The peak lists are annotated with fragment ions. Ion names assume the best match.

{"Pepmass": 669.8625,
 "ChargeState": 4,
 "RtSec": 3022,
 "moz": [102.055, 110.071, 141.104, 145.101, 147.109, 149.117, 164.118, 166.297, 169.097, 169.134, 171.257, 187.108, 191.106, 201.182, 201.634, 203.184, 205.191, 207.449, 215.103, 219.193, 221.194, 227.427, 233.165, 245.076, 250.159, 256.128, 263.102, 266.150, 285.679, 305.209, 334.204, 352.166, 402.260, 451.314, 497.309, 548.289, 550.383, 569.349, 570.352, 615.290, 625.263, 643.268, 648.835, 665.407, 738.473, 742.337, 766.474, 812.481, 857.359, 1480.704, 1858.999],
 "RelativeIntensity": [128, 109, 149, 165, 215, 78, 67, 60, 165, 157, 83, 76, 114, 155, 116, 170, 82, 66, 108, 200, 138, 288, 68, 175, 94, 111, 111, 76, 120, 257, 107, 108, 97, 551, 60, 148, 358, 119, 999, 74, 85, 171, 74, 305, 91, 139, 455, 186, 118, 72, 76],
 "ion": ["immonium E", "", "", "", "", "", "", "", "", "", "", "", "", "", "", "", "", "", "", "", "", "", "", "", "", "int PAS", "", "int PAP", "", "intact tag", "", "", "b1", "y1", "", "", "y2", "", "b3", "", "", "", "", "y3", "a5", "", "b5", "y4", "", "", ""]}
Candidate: (itraq8)-PPAPVPASGGSGEVDELFDVK(itraq8) 90%
Error: -2.2 ppm | Backbone bonds with an ion: 7 of 20 | Precursor neutral mass: 2675.421 Da | Peptide ends: one end was not made by the enzyme | Residues the ladder does not order: P2-A3, P4-V5, P6-L17

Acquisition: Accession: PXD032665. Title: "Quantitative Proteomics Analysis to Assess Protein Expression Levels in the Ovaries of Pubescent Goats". The specimen is from Capra hircus. Experimental condition: strain: Anhui white goat; material: ovary; itraq mix: prepubertal and pubertal ovaries. Peptides were produced with trypsin as the protease. Acquisition was done on Q Exactive HF.